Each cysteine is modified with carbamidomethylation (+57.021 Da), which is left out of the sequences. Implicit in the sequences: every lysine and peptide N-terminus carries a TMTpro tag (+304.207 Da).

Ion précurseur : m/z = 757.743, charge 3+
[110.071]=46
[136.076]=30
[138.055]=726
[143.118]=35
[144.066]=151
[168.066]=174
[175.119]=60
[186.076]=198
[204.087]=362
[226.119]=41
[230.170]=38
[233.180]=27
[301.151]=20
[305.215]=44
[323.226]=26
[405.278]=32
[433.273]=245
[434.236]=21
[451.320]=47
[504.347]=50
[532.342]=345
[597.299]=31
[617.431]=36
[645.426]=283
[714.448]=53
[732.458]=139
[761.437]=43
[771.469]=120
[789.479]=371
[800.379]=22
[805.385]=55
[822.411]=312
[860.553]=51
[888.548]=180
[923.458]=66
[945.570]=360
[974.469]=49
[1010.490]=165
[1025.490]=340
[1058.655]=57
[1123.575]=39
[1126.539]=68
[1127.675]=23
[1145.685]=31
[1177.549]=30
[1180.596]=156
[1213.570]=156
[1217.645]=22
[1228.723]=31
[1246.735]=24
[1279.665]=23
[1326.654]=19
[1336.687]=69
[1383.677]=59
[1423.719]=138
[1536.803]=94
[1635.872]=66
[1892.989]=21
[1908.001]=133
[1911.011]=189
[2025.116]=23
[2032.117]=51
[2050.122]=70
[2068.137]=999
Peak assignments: 136.08 [immonium Y], 138.06 [oxonium HexNAc fragment], 144.07 [oxonium HexNAc fragment], 168.07 [oxonium HexNAc-2H2O], 175.12 [y1], 186.08 [oxonium HexNAc-H2O], 204.09 [oxonium HexNAc], 226.12 [internal-PQ], 301.15 [internal-SGVG], 305.22 [whole tag], 405.28 [a1], 433.27 [b1], 434.24 [y4], 504.35 [a2], 532.34 [b2], 597.30 [y5], 617.43 [a3], 645.43 [b3], 714.45 [b4-H2O], 732.46 [b4], 771.47 [b5-H2O], 789.48 [b5], 805.39 [y7-NH3], 822.41 [y7], 860.55 [a6], 888.55 [b6], 923.46 [y8], 945.57 [b7], 1010.49 [y9], 1058.66 [b8], 1123.58 [y10], 1127.68 [b9-H2O], 1145.69 [b9], 1180.60 [y11], 1228.72 [b10-H2O], 1246.74 [b10], 1279.67 [y12], 1336.69 [y13], 1423.72 [y14], 1536.80 [y15], 1635.87 [y16], 2068.14 [Y0]
Candidates:
1. QVISGVGISTPQYSTAR with O-linked sugar of composition HexNAc1 (+203.079 Da); the site is not settled [0.90]
Observed mass: 2270.207 Da

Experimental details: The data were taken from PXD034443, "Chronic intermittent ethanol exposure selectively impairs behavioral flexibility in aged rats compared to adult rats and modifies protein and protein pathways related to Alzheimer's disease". Organism(s): Rattus norvegicus. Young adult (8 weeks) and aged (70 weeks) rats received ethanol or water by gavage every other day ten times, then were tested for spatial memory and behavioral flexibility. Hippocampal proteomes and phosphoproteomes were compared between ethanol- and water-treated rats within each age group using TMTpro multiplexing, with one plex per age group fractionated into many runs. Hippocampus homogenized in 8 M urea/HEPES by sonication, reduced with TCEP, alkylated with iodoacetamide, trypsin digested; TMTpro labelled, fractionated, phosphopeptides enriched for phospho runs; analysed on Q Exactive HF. Experimental condition: material: hippocampus; time: aged (70 weeks old at start); tmt mix: ethanol gavage and water gavage rats; fraction: 7. Protein cleavage by trypsin. The data come from Q Exactive HF.